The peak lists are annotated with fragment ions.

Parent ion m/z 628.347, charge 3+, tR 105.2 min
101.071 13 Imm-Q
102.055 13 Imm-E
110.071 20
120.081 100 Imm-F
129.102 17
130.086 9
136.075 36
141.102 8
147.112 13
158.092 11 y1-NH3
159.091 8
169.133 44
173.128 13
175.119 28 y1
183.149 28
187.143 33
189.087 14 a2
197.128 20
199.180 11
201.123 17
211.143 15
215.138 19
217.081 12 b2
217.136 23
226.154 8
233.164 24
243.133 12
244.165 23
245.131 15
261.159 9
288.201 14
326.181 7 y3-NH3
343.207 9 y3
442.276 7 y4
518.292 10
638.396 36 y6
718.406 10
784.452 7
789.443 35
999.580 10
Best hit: SESETQPLIFLPVVPAR
Posterior probability: 90%
Formula: C86H139N21O26 | Theoretical neutral mass: 1882.0200 Da | Explained intensity: 33% | Cleavages seen: 5 of 16 | Protein: Bm7169, isoform g; Bm7169, isoform h (Bm7169, A0A4E9FUD2) | Position in protein: 789-805 | Species: Brugia malayi | Measured neutral mass: 1882.019 Da

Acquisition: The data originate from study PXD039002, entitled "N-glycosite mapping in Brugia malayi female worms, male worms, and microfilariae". Sampled organism(s): Brugia malayi. Proteins were digested with trypsin. Recorded with HCD fragmentation (instrument: Q Exactive).